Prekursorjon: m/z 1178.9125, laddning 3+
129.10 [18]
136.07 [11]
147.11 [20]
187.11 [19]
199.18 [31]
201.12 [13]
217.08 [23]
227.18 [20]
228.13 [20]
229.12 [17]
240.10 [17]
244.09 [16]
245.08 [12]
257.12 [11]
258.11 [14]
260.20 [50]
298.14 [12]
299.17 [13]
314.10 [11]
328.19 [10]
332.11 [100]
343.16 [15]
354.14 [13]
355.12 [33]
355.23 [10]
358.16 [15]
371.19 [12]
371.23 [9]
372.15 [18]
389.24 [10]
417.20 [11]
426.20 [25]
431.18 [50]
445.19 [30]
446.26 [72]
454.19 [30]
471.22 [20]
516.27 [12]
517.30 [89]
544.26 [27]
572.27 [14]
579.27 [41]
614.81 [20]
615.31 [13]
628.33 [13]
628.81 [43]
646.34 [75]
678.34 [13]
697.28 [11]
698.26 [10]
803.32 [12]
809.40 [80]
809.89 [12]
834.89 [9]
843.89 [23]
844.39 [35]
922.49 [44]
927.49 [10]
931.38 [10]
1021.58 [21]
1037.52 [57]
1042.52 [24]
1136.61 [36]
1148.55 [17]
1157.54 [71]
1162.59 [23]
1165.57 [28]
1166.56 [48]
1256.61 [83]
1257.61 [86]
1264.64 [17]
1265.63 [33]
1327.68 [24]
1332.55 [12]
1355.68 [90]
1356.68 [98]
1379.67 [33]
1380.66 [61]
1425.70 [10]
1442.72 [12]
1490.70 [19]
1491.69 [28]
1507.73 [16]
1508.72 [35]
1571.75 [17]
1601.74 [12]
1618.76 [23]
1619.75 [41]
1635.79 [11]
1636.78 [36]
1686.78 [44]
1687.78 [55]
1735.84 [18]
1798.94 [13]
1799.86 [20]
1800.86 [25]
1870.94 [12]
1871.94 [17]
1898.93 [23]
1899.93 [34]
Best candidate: LLQGTREEDDVVSEDLVQQDVQDLYEAGELK as its M+1 isotope, probability 0.40; LLQGTREEDDVVSEDLVQQDVQ[Deamidated]DLYEAGELK, probability 0.25; LLQGTREEDDVVSEDLVQQ[Deamidated]DVQDLYEAGELK, probability 0.10; LLQGTREEDDVVSEDLVQ[Deamidated]QDVQDLYEAGELK, probability 0.10
Source protein: Annexin A6 (ANXA6, P08133)
Species: Homo sapiens
Peak assignments for the leading candidate: 147.11 y1; 260.20 y2; 389.24 y3; 446.26 y4; 517.30 y5; 646.34 y6; 809.40 y7; 922.49 y8; 1037.52 y9; 1165.57 y10; 1264.64 y11; 1379.67 y12; 1507.73 y13; 1635.79 y14; 227.18 b2; 355.23 b3; 927.49 b8; 1042.52 b9; 1157.54 b10; 579.27 b10++; 1256.61 b11; 628.81 b11++; 1355.68 b12; 678.34 b12++; 1442.72 b13; 1571.75 b14; 1686.78 b15; 843.89 b15++; 1799.86 b16; 1898.93 b17; 129.10 y1-H2O; 371.23 y3-H2O; 628.33 y6-H2O; 1148.55 y10-NH3; 1490.70 y13-NH3; 1618.76 y14-NH3; 809.89 y14-NH3++; 834.89 b15-H2O++; 199.18 a2; 1327.68 a12; 1870.94 a17; 187.11 VS internal; 201.12 DL-CO internal; 217.08 SE internal; 228.13 VQ internal; 229.12 DL internal; 240.10 EAG-H2O internal; 244.09 QD internal; 245.08 ED internal; 257.12 QQ internal; 258.11 EAG internal; 299.17 LQG internal; 314.10 SED-H2O internal; 328.19 DLV internal; 332.11 SED internal; 343.16 QDV internal; 358.16 EDL internal; 371.19 AGEL internal; 372.15 QQD internal; 431.18 VSED internal; 445.19 SEDL internal; 471.22 VQQD internal; 136.07 immonium Y; 844.39 b15++ 13C; 1257.61 b11 13C; 1356.68 b12 13C; 1619.75 y14-NH3 13C; 1687.78 b15 13C; 1800.86 b16 13C; 1871.94 a17 13C; 1899.93 b17 13C

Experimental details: The sample analysed here came from Homo sapiens. Sample conditions: clinical group: histologically normal; time: fetal; material: liver; extract: basic reversed-phase peptide fractionation; method: basic reversed-phase fractionation, LTQ Orbitrap Elite; fraction: 31. Fragmentation type: HCD.